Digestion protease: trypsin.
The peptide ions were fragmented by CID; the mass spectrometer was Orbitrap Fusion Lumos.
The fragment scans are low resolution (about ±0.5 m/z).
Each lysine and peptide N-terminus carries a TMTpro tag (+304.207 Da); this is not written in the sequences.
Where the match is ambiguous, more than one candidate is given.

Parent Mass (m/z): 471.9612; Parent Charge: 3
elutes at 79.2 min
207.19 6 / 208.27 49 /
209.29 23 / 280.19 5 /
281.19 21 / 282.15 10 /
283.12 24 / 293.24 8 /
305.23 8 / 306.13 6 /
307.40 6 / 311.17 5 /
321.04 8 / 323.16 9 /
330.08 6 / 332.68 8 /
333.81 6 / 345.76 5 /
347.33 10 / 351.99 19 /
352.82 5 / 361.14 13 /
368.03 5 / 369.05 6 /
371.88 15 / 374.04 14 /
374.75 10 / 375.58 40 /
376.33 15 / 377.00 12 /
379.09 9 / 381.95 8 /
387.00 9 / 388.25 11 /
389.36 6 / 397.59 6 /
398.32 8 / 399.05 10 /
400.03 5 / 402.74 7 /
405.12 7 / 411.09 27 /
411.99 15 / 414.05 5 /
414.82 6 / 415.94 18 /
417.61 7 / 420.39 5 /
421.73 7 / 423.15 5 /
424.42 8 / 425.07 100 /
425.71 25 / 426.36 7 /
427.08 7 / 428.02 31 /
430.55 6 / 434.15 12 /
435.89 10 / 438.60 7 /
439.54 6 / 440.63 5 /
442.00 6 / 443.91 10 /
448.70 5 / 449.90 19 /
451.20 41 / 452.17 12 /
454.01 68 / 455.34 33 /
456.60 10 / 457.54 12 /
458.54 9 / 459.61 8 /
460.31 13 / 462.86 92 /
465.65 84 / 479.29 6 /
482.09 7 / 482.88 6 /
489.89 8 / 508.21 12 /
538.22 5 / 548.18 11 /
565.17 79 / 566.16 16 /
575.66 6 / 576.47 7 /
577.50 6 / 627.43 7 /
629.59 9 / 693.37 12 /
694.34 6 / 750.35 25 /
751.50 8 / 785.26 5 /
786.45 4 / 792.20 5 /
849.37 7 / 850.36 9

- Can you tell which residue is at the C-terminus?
  K, lysine.

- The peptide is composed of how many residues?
  Residues: 7.

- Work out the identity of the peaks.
  y1	451.20
y4^2	361.14
b3	693.37
b4	750.35
b4^2	375.58
y1-NH3	434.15
y2^2 or b2^2	283.12
y5^2 or b5^2	425.07
y2 or b2	565.17
y1+i	452.17
b3+i	694.34
b4+i	751.50

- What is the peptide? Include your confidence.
  1. LFQGVNK | 95%